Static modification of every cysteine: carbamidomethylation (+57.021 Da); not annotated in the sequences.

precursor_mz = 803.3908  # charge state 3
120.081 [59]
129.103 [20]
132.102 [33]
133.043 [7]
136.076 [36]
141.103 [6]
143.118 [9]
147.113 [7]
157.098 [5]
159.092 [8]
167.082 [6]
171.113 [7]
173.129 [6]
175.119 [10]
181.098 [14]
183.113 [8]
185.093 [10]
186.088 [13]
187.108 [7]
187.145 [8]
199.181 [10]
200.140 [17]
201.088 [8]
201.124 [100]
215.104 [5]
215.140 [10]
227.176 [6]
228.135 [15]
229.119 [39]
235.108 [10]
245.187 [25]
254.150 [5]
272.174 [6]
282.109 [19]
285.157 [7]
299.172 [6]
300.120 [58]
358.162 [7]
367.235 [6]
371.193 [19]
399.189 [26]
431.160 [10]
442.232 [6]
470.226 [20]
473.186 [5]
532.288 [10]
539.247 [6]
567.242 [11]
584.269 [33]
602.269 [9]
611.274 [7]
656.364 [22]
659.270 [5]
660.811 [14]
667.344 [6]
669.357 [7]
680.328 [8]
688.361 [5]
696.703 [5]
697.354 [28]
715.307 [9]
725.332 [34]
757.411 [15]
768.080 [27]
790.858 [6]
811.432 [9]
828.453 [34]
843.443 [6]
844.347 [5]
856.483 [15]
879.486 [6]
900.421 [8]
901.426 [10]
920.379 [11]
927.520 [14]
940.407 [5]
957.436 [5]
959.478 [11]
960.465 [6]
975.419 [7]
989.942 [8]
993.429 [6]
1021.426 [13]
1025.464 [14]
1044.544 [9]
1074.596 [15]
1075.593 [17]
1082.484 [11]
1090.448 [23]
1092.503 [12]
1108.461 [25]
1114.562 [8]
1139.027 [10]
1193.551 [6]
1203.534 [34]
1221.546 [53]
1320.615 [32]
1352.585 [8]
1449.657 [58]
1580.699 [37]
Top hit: DIEDFYHTSIVEMPSDVANLI (prob. 99%)
Elemental formula: C107H162N24O37S
Error: +10.5 ppm
Share of listed intensity explained: 67%
Backbone bonds with an ion: 15 of 20
Protein: Eukaryotic initiation factor 4A (692781, Q1HPW2)
Measured neutral mass: 2407.151 Da
Residues whose order the peaks leave open: D1-I2, F5-H7, P14-D16
Ion assignments:
201.124	a2
120.081	F immonium
300.120	internal-PSD
1449.657	b12
1221.546	b10
229.119	b2
1580.699	b13
136.076	Y immonium
725.332	b12 2+
1203.534	b10-H2O
828.453	y8
584.269	internal-PSDVAN
132.102	y1
1320.615	b11
399.189	internal-PSDV
245.187	y2
1108.461	b9
1090.448	b9-H2O
470.226	internal-PSDVA
282.109	internal-PSD-H2O
200.140	internal-NL-CO
228.135	internal-NL
660.811	b11 2+
1025.464	b18 2+
1021.426	b8
186.088	internal-AN
920.379	b7
1082.484	b19 2+
1139.027	b20 2+
431.160	internal-MPSD
185.093	internal-PS
143.118	internal-VA-CO
602.269	b10-H2O 2+
989.942	b17 2+
358.162	b3
611.274	b10 2+
187.108	internal-DV-CO
285.157	internal-VAN
171.113	internal-VA
993.429	a8
227.176	y2-H2O
299.172	internal-ANL
1193.551	a10
167.082	internal-PS-H2O
790.858	b13 2+
940.407	b16 2+
215.104	internal-DV
157.098	internal-PS-CO
473.186	b4

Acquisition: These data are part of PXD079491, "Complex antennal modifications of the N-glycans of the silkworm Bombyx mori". The sample was prepared from Bombyx mori. Recorded for this sample: extract: HILIC glycopeptide enrichment, trypsin in-solution digest. The digestion used trypsin. Mass spectrometer Q Exactive HF, fragmentation HCD.